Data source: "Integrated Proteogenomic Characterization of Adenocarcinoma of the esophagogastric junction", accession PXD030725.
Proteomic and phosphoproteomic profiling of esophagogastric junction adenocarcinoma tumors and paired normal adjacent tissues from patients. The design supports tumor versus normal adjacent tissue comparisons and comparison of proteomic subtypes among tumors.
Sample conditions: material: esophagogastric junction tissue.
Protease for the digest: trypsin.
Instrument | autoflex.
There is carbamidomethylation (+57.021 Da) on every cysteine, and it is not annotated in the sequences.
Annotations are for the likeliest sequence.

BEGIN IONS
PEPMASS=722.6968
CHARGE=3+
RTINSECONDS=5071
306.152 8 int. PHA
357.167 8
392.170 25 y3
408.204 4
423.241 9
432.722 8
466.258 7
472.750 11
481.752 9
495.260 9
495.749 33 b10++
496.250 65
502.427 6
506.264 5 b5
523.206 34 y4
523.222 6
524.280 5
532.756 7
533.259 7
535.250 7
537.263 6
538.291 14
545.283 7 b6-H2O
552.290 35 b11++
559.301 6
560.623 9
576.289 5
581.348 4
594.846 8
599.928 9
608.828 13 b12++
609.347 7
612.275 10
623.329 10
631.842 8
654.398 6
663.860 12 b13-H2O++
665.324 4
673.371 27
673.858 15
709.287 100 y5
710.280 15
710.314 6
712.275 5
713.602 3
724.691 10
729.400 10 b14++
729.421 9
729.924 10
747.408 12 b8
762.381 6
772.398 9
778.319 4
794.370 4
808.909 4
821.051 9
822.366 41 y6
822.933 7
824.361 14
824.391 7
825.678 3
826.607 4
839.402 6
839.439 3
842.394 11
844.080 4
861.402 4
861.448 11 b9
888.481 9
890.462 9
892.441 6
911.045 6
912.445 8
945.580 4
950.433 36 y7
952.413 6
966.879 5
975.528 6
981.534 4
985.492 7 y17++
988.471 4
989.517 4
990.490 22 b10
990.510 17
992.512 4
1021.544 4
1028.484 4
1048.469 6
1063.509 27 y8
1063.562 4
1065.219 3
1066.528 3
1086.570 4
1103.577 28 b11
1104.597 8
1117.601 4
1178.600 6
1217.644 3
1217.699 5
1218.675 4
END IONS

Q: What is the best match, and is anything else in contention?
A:
1) VPHATGALNELLQLWMGCR - 0.99

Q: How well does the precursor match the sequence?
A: Theoretical m/z 722.7031; mass error -8.7 ppm.

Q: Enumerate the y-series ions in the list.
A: y3, y4, y5, y6, y7, y8 and y17.

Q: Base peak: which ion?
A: At m/z 709.287: y5, corresponding to the last 5 residues (WMGCR), charge 1+.